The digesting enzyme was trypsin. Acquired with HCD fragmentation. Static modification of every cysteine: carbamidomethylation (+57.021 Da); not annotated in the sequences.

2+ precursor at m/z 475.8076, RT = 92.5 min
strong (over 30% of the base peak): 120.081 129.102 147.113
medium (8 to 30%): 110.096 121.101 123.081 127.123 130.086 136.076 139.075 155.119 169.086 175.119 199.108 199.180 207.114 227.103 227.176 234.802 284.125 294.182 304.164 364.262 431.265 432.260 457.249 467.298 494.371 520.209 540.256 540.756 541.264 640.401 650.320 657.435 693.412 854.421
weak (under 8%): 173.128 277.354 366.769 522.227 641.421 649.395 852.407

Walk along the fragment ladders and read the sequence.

At charge 2+, a precursor m/z of 475.8076 gives a neutral mass of 949.601 Da.

Stepping through the y ions from the C-terminus, beginning from water plus a proton (19.018):
y1 147.113: +128.095 = K
y2 294.182: +147.069 = F
y3 457.249: +163.067 = Y
Difference between MH+ and the last y ion: 493.36 = a gap, left open

b ions in order from the N-terminus, measured from a proton (1.007):
b1 155.119: +154.112 = K with the terminal +26.02
b 494.371: +339.252 = a gap, left open
b 657.435: +163.064 = Y
End of the b ladder to MH+ - H2O: 275.16 = a gap that fits F + K (order open)

What the steps support is [+26.0157]-K(339.252 Da)YFK; they leave the rest open.

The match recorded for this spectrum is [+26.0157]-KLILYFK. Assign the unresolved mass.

339.252 = LIL (calculated 339.252)
Whole peptide: calculated 949.600 Da, measured 949.601.

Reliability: highly likely, 85%
Annotation: 120.081: imm(F), 127.123: a1, 129.102: y1-18, 130.086: y1-17, 136.076: imm(Y), 147.113: y1, 155.119: b1, 199.180: LI-28 internal, 227.176: LI internal, 294.182: y2, 364.262: b3-17, 457.249: y3, 467.298: parent-17^2, 494.371: b4, 640.401: b5-17, 657.435: b5